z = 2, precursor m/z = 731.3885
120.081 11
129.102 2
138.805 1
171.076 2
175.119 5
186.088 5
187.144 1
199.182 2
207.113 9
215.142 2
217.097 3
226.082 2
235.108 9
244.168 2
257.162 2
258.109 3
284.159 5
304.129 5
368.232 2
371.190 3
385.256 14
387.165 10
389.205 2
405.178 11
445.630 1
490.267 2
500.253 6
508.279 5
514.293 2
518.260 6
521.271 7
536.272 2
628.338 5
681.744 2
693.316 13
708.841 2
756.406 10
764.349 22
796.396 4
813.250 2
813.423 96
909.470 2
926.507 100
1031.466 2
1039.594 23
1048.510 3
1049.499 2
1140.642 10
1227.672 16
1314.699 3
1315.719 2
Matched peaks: {"immonium F": 120.08, "y1": 175.12, "internal GQ": 186.09, "a2": 207.11, "b2-H2O": 217.10, "b2": 235.11, "b3-H2O": 304.13, "y3-NH3": 368.23, "y3": 385.26, "internal SSTI": 389.21, "b4-H2O": 405.18, "a5": 508.28, "y4": 514.29, "b5-H2O": 518.26, "b5": 536.27, "y5": 628.34, "y6": 756.41, "y7-NH3": 796.40, "y7": 813.42, "y8-NH3": 909.47, "y8": 926.51, "y9": 1039.59, "y10": 1140.64, "y11": 1227.67, "y12": 1314.70}
Possible identities:
* FSSTIIGQNEPLR	0.99
Molecular formula: C64H104N18O21; Source protein: Fumarylacetoacetate hydrolase domain-containing protein 2 isoform X2 (LOC113494914, A0A7E5VLT0); Residues the ladder does not order: P11-L12

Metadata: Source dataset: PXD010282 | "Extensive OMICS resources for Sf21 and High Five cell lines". Organisms in this study: Spodoptera frugiperda and Trichoplusia ni. Recorded for this sample: strain: High Five; material: cells; extract: tryptic peptides, high pH reversed-phase prefractionated; method: MaxQuant Andromeda peak list, HCD FTMS. Proteins were cut into peptides with trypsin. These are deconvoluted peaks, so an ion of higher charge, the precursor included, can appear at its 1+ m/z.